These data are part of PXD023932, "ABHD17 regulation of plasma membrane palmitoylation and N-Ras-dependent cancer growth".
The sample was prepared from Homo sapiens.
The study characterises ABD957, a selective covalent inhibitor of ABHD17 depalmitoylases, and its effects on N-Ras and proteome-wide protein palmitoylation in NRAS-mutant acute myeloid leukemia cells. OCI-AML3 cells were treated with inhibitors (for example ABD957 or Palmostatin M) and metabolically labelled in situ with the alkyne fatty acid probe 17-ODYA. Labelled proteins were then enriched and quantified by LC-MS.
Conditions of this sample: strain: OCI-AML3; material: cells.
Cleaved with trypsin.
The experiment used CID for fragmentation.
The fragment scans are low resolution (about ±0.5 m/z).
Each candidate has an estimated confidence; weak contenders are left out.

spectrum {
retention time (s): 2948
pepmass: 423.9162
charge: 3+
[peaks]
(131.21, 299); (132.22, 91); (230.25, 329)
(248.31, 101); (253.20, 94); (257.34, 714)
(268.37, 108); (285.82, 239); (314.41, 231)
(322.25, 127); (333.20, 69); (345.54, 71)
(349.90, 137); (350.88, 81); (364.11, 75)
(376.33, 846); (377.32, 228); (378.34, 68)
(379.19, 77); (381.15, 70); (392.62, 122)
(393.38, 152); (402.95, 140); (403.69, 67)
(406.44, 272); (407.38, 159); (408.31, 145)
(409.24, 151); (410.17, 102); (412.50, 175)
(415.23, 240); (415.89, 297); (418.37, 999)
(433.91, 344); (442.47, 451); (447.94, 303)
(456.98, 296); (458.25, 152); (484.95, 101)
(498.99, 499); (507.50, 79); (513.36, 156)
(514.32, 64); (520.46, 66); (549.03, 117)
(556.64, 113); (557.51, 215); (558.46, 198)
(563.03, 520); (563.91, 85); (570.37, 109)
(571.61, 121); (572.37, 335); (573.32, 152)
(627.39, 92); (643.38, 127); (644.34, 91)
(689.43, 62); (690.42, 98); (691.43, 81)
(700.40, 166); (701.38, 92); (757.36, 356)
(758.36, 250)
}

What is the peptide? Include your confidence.
(tmt)-S(fo)INAGGHK(tmt) [fairly high]

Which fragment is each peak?
257.34 → y2 2+
285.82 → y3 2+
314.41 → y4 2+
322.25 → b4 2+
349.90 → y5 2+
376.33 → y1
377.32 → y1 isotope
379.19 → b6 2+
447.94 → b7 2+
458.25 → b2
513.36 → y2
514.32 → y2 isotope
570.37 → y3
572.37 → b3
573.32 → b3 isotope
627.39 → y4
643.38 → b4
700.40 → b5
701.38 → b5 isotope
757.36 → b6

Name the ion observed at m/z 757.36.
The signal at m/z 757.36 is annotated b6: the first 6 residues (SINAGG), charge 1+.

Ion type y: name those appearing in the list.
y1, y2, y3, y4 and y5.

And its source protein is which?
Non-selective voltage-gated ion channel VDAC2 (VDAC2, P45880), residues 278 to 285.